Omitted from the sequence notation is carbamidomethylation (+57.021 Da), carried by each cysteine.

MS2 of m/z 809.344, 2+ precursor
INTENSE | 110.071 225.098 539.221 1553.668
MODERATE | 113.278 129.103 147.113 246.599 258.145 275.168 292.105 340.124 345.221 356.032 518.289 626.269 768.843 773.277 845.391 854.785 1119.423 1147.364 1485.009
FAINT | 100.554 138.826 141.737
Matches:
#1 HSDQASM[Oxidation]PDDTAAQK (firm)
Modifications: oxidation on M7 | Formula: C63H100N20O28S | Theoretical neutral mass: 1616.6737 Da | Intensity explained: 52% | Bond coverage: 7 of 14 | Organism: Danio rerio | Residues whose order the peaks leave open: H1-S2, Q4-A5, S6-M7, P8-D10, T11-A13
Peak annotations: 147.11 = y(1)+, 275.17 = y(2)+, 518.29 = y(5)+, 845.39 = y(8)+, 225.10 = b(2)+, 340.12 = b(3)+, 539.22 = b(5)+, 773.28 = b(7)+, 129.10 = y(1)-H2O+, 258.15 = y(2)-NH3+, 110.07 = imm(H)

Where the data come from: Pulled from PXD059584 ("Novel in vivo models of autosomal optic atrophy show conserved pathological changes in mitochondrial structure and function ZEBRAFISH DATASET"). Source organism: Danio rerio. Sample conditions: material: larval heads. The proteins underwent trypsin digestion. Measurements were performed with Q Exactive as the instrument. Multiply charged fragments may be listed at their singly charged m/z, since the data were charge-deconvoluted.